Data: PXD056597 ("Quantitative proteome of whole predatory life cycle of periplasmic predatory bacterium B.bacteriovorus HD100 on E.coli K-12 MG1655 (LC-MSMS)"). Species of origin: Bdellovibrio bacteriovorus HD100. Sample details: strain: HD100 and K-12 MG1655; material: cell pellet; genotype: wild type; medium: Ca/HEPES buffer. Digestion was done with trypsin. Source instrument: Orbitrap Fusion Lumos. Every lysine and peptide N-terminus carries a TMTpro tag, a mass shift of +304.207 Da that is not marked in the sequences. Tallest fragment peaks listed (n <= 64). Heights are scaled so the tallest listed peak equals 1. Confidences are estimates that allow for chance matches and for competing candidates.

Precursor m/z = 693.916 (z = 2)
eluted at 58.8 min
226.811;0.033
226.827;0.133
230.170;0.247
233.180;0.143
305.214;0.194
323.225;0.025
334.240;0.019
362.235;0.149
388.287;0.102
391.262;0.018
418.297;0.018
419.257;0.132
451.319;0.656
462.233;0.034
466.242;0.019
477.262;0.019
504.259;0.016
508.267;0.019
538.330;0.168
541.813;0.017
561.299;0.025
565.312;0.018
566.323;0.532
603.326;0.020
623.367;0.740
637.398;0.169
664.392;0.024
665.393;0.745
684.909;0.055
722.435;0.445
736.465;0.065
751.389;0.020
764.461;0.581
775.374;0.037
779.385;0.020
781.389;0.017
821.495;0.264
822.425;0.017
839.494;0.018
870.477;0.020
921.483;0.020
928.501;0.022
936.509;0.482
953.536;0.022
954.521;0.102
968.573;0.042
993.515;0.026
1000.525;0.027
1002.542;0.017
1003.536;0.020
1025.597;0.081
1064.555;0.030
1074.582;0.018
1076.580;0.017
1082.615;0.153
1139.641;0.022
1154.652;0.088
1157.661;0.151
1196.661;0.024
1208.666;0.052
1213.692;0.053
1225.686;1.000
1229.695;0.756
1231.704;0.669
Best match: GGFVVGDK
Confidence: 99%
Molecular formula: C51[13C]14H105N11[15N]4O17
Calculated mass: 1385.8164 Da
From protein: Putative exported protein (Bd3088, Q6MIR2)
Measured neutral mass: 1385.817 Da
Residues the ladder does not order: G6-D7
Peak annotations: [(451.319, "y1 +K"), (623.367, "y3 +GD"), (722.435, "y4 +V"), (968.573, "y6 +FV"), (1025.597, "y7 +G"), (362.235, "b1 +G"), (419.257, "b2 +G"), (566.323, "b3 +F"), (665.393, "b4 +V"), (764.461, "b5 +V"), (936.509, "b7 +GD"), (334.240, "a1"), (391.262, "a2"), (538.330, "a3"), (637.398, "a4"), (736.465, "a5"), (684.909, "prec-H2O++"), (305.214, "intact tag")]